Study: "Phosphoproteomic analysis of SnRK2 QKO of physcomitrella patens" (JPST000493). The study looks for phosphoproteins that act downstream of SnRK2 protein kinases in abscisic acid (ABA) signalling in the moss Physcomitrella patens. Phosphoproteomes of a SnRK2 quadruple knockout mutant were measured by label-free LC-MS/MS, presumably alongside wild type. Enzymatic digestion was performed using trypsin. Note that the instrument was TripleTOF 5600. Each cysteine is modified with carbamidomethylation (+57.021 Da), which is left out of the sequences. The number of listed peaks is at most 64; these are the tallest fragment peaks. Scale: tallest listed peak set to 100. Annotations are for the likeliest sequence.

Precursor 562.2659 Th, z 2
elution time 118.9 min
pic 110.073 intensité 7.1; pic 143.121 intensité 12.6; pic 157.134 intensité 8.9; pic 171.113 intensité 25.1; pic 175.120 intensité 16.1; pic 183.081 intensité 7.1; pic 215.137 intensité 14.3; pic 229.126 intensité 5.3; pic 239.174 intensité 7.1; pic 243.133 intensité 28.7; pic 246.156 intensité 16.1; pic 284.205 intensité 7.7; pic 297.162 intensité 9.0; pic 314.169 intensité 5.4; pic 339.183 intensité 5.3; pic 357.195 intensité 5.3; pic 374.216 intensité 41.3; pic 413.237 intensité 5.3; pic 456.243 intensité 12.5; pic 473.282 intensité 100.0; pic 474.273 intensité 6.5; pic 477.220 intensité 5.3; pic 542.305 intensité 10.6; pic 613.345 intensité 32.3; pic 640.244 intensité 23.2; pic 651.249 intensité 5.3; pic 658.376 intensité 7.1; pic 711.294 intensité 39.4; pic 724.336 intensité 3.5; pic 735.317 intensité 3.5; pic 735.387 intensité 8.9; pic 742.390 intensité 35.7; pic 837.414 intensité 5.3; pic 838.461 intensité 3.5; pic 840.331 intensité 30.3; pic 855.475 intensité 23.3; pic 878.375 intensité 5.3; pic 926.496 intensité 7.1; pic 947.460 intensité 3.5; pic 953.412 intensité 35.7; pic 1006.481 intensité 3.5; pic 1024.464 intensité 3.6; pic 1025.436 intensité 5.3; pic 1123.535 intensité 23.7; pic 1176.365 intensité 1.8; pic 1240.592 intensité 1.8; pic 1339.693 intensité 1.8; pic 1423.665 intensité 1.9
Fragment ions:
mz,ion
175.120,y1+
246.156,y2+
374.216,y4+
542.305,y6+
840.331,y8+
953.412,y9+
477.220,y9++
1024.464,y10+
171.113,b2+
878.375,b9+
229.126,y2-NH3+
357.195,y4-NH3+
926.496,y10-H3PO4+
143.121,a2+
1123.535,parent+
Candidate sequences:
* VALMS[Phospho]PAGAAR, probability 55%